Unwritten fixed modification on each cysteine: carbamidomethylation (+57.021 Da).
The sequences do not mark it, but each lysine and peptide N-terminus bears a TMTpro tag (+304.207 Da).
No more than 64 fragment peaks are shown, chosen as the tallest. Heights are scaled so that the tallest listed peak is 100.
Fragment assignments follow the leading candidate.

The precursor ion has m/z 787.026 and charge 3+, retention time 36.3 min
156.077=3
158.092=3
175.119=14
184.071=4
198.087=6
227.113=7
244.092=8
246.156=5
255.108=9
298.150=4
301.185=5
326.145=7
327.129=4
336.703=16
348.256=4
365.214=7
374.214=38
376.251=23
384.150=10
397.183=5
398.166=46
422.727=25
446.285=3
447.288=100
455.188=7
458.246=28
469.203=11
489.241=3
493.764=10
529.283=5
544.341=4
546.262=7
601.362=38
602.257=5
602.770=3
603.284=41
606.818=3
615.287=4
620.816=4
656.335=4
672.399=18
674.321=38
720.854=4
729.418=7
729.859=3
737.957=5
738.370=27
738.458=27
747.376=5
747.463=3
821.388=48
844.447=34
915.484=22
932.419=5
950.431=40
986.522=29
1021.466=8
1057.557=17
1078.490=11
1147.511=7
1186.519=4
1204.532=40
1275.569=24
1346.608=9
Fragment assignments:
- 175.12: y1
- 246.16: y2
- 374.21: y4
- 489.24: y5
- 546.26: y6
- 603.28: y7
- 674.32: y8
- 821.39: y9
- 950.43: y10
- 1021.47: y11
- 1078.49: y12
- 376.25: b1
- 447.29: b2
- 544.34: b3
- 601.36: b4
- 672.40: b5
- 729.42: b6
- 844.45: b7
- 915.48: b8
- 986.52: b9
- 1057.56: b10
- 158.09: y1-NH3
- 932.42: y10-H2O
- 1147.51: y13-H3PO4
- 1204.53: y14-H3PO4
- 602.77: y14-H3PO4²⁺
- 1275.57: y15-H3PO4
- 1346.61: y16-H3PO4
- 348.26: a1
- 244.09: internal AGD
- 398.17: internal PGAGD
- 469.20: internal PGAGDA
First choice: AAPGAGDAAAGS[+79.9663]GAEFAGGDGAAR
Estimated probability: 99%
Modifications: phosphorylation on S12
Chemical formula: C88[13C]7H149N28[15N]2O38P
Theoretical neutral mass: 2358.0562 Da
Matched intensity: 73%
Protein match: Long-chain fatty acid transport protein 3 (SLC27A3, Q5K4L6)
Precursor neutral mass: 2358.056 Da

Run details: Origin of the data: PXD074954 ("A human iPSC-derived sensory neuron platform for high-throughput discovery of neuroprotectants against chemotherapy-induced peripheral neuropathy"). Biological source: Homo sapiens. Experimental condition: run type: fraction series; extract: Fe-NTA phosphopeptide enrichment; fraction: 7. Proteolysis was carried out with trypsin. Mass spectrometer Orbitrap Ascend, fragmentation HCD.